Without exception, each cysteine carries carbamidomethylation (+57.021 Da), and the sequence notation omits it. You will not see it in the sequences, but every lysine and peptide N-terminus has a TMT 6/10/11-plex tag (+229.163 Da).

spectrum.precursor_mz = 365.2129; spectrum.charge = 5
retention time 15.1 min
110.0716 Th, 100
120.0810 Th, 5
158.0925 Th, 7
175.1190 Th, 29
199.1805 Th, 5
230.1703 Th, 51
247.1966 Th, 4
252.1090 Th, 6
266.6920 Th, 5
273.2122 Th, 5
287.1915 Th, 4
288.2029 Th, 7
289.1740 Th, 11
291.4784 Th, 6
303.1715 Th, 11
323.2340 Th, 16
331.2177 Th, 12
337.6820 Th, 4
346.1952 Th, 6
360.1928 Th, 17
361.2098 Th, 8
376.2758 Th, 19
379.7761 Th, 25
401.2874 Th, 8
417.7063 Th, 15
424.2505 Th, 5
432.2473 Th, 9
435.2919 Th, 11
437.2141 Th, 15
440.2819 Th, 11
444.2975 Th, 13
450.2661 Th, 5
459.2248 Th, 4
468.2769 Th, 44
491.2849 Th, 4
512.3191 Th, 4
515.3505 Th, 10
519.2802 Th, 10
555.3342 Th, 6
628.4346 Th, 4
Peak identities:
110.0716: imm. H
230.1703: intact tag
252.1090: int(HN)
266.6920: y(2)^2
303.1715: b(3)^2
323.2340: y(3)^2
331.2177: b(1)
360.1928: b(4)^2
376.2758: y(1)
379.7761: y(4)^2
417.7063: b(5)^2
435.2919: y(5)-18^2
440.2819: a(2)
444.2975: y(5)^2
450.2661: b(2)-18
459.2248: b(6)-18^2
468.2769: b(2)
512.3191: int(ELIR)
515.3505: y(2)-17
628.4346: y(3)-17
Likeliest peptide: THHNDTELIRK 0.99
Formula: C73[13C]8H134N22[15N]2O23; Bond coverage: 10 of 10; From protein: GMP synthase [glutamine-hydrolyzing] (GMPS, P49915); Position in protein: 390-400; Protein's organism: Homo sapiens; Observed mass: 1821.028 Da; Order not shown by the fragments: none

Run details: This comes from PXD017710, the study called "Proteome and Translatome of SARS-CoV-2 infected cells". Sample organism: Homo sapiens. Sample details: run type: fraction series; material: cells; fraction: 4. The proteins had been digested by trypsin. Recorded with HCD fragmentation (instrument: Q Exactive HF).